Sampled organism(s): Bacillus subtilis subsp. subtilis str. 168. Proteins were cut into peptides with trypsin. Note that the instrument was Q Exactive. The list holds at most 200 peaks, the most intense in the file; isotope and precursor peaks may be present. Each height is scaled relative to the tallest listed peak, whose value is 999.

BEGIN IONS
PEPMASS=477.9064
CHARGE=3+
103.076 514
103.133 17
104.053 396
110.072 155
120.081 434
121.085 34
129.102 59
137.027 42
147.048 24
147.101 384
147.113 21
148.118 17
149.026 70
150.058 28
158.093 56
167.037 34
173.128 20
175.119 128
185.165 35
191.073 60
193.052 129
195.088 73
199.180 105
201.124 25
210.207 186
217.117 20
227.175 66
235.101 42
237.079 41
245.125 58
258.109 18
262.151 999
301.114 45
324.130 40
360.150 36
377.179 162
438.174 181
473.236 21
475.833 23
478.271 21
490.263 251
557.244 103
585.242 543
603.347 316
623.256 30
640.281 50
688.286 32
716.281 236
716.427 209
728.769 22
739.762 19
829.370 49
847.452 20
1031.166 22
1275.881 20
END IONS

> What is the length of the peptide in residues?
12 amino acid residues.

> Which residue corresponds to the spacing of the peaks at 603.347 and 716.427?
The peaks are 113.080 apart, matching leucine or isoleucine (L/I) with residue mass 113.084.

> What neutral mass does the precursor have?
A neutral mass of 1430.697 Da follows from (m/z − 1.00728) × 3.

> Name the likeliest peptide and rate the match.
HGENFMILLDSR [0.99]

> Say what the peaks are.
175.119 (y1 +R), 262.151 (y2 +S), 377.179 (y3 +D), 490.263 (y4 +L), 603.347 (y5 +L), 716.427 (y6 +I), 195.088 (b2 +HG), 324.130 (b3 +E), 438.174 (b4 +N), 585.242 (b5 +F), 716.281 (b6 +M), 829.370 (b7 +I), 158.093 (y1-17), 245.125 (y2-17), 360.150 (y3-17), 473.236 (y4-17), 557.244 (a5), 688.286 (a6), 199.180 (int. IL-28), 227.175 (int. IL), 301.114 (int. GEN), 104.053 (imm. M), 110.072 (imm. H), 120.081 (imm. F), 121.085 (imm. F 13C)